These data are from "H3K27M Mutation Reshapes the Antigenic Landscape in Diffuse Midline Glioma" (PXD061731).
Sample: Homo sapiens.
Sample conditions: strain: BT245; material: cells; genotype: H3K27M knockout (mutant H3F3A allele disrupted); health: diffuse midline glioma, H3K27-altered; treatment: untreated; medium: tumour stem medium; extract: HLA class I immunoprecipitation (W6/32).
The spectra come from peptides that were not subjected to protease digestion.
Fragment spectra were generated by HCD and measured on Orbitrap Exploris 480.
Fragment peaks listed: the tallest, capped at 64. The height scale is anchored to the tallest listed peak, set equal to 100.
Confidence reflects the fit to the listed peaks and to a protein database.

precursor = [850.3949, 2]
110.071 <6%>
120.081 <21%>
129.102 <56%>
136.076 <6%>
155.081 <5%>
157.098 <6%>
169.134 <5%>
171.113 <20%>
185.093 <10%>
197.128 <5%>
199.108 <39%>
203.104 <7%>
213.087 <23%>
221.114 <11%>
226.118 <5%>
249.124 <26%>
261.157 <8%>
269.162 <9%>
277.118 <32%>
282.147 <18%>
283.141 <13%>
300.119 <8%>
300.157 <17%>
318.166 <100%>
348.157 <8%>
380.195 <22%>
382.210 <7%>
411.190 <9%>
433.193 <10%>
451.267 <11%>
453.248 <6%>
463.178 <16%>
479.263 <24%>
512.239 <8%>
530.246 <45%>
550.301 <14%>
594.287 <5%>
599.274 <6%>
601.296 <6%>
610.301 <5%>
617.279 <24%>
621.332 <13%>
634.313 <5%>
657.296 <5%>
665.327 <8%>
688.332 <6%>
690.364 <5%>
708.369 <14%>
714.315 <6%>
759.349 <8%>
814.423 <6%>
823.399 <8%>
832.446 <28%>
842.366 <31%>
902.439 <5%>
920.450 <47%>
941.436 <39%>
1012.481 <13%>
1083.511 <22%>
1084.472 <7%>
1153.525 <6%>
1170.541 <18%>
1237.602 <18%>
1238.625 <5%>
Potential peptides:
1) FEADPPGQVAASPDPTT (0.99)
Modified residues: none | Elemental formula: C74H110N18O28 | Calculated monoisotopic mass: 1698.7737 Da | Matched intensity: 70% | Bonds covered: 13 of 16 | Species: Homo sapiens | Measured neutral mass: 1698.775 Da
Matched peaks: 120.081 is Imm-F, 155.081 is int PG, 157.098 is int SP-CO, 171.113 is int VA, 185.093 is int SP, 199.108 is int PT, 203.104 is y2-H2O, 213.087 is int DP, 221.114 is y2, 249.124 is a2, 277.118 is b2, 283.141 is int PGQ, 300.119 is int SPD, 300.157 is y3-H2O, 318.166 is y3, 348.157 is b3, 380.195 is int PPGQ, 382.210 is int PGQV, 411.190 is int PDPT, 433.193 is y4, 453.248 is int PGQVA, 463.178 is b4, 479.263 is int PPGQV, 512.239 is y5-H2O, 530.246 is y5, 550.301 is int PPGQVA, 599.274 is y6-H2O, 617.279 is y6, 657.296 is b6, 714.315 is b7, 759.349 is y8, 842.366 is b8, 941.436 is b9, 1012.481 is b10, 1083.511 is b11, 1153.525 is b12-NH3, 1170.541 is b12, 1237.602 is y13